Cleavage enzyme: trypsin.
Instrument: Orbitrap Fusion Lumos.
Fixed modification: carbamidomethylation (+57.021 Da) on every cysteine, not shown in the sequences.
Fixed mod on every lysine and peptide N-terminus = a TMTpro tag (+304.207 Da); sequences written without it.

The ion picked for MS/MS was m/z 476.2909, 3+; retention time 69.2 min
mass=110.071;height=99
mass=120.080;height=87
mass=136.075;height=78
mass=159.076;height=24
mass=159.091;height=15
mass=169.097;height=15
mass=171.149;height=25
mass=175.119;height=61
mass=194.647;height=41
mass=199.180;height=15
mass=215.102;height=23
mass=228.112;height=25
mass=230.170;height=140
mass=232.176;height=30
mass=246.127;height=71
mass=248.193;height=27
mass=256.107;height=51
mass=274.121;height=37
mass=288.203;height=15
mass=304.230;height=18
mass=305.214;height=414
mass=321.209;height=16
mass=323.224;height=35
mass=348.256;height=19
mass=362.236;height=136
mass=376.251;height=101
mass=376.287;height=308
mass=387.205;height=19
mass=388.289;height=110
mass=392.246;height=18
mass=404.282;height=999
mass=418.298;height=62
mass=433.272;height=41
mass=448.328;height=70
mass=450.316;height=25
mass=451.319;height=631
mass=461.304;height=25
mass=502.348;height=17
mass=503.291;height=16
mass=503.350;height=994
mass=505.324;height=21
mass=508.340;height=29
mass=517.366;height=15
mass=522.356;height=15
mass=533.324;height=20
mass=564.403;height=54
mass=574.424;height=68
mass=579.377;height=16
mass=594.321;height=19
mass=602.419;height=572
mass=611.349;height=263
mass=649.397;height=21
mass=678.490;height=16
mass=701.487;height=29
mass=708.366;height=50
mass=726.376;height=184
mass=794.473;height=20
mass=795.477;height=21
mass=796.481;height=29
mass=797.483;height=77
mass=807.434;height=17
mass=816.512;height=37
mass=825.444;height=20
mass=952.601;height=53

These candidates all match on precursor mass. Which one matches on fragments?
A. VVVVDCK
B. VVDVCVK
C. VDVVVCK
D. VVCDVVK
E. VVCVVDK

A, that is, VVVVDCK.

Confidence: secure
Peak annotations:
404.282: b(1)
503.350: b(2)
451.319: y(1)
602.419: b(3)
305.214: whole tag
376.287: a(1)
611.349: y(2)
726.376: y(3)
574.424: a(3)
708.366: y(3)-H2O
816.512: b(5)
701.487: b(4)
215.102: internal-VD
825.444: y(4)
594.321: y(2)-NH3
807.434: y(4)-H2O
503.291: y(6)-H2O^2